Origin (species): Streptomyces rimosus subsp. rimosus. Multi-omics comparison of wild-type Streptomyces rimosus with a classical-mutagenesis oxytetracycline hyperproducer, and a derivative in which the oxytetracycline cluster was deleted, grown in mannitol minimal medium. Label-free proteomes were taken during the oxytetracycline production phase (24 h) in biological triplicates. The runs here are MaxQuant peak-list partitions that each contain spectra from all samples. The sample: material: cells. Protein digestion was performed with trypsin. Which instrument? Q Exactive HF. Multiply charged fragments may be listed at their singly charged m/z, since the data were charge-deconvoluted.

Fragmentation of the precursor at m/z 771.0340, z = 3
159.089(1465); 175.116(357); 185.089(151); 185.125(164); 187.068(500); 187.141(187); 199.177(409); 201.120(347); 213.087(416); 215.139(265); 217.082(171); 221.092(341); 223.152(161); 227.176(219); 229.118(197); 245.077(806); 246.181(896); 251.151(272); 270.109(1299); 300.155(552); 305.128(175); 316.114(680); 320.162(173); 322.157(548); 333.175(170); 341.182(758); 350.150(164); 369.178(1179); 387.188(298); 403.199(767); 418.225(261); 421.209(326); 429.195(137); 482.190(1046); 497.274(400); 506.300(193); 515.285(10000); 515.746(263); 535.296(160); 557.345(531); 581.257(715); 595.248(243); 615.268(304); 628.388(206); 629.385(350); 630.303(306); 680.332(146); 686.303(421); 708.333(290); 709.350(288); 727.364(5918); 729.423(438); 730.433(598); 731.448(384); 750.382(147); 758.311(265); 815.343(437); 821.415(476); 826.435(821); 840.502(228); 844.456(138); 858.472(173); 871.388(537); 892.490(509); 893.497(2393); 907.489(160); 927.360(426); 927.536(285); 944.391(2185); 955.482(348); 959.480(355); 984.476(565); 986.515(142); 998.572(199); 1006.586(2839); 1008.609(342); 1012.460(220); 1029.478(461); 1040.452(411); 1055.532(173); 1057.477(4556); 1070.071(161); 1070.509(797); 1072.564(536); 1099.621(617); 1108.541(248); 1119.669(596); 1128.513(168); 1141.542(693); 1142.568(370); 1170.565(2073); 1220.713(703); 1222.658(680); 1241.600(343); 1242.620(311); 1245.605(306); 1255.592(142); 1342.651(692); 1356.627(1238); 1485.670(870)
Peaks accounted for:
246.18 y_2 +VK
418.23 y_4 +GD
515.29 y_5 +P
630.30 y_6 +D
727.36 y_7 +P
826.44 y_8 +V
955.48 y_9 +E
1070.51 y_10 +D
1141.54 y_11 +A
350.15 b_2 +WY
615.27 b_5 +AGH
686.30 b_6 +A
815.34 b_7 +E
944.39 b_8 +E
1057.48 b_9 +L
1170.57 b_10 +L
1241.60 b_11 +A
1356.63 b_12 +D
1485.67 b_13 +E
497.27 y_5-H2O
709.35 y_7-H2O
322.16 a_2
1029.48 a_9
1142.57 a_10
213.09 internal PD
217.08 internal DE-CO
227.18 internal LL
229.12 internal EV
245.08 internal DE
270.11 internal DPG
300.16 internal LAD
316.11 internal ADE
369.18 internal PGDV
482.19 internal PDPGD
581.26 internal PDPGDV
ID: WYAGHAEELLADEVPDPGDVK
P(correct): 0.99
Other possibilities: n/a
Formula: C104H151N25O35
Calculated monoisotopic mass: 2310.0804 Da
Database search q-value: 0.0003
Protein's organism: Streptomyces rimosus
Neutral mass: 2310.080 Da
Stretches of unproven order: W1-Y2, A3-H5, G18-D19, V20-K21